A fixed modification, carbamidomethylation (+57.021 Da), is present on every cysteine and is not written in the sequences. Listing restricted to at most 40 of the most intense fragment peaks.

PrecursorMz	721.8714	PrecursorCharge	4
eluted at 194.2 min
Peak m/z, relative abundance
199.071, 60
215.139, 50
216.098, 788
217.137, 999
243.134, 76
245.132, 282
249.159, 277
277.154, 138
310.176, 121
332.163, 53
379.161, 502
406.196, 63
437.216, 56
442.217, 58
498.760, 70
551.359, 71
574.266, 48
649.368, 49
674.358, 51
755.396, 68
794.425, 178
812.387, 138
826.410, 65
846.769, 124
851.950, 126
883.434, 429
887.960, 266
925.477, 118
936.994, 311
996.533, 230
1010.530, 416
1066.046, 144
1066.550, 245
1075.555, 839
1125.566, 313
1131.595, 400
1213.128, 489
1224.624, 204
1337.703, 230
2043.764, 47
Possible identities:
* LMSQYIEFVADHLLVELGCDKLYK, high
Monoisotopic mass: 2883.4551 Da
Precursor mass error: +0.5 ppm
Intensity explained: 78%
Bonds covered: 16 of 23
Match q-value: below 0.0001
From protein: Ribonucleoside-diphosphate reductase small chain (rnr-2, P42170)
Location: 311-334
Species: Caenorhabditis elegans
Measured neutral mass: 2883.456 Da
What each peak is:
mz,ion
215.139,int. IE-CO
216.098,int. SQ
217.137,a2
243.134,int. IE
245.132,b2
249.159,int. YI-CO
277.154,int. YI
310.176,y2
332.163,b3
379.161,int. SQY
406.196,int. YIE
437.216,int. ADHL
442.217,y7++
498.760,y8++
551.359,y4
794.425,y13++
826.410,y6
851.950,y14++
883.434,y7
936.994,y16++
1010.530,y17++
1066.046,y18-H2O++
1066.550,y18-NH3++
1125.566,y9
1131.595,y19++
1213.128,y20++
1224.624,y10
1337.703,y11

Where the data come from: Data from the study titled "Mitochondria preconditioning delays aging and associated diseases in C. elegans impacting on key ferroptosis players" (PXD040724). The sample analysed here came from Caenorhabditis elegans. Sample conditions: material: whole worms; extract: tryptic digest of worm lysate. Digestion was done with trypsin. Note that the instrument was Q Exactive.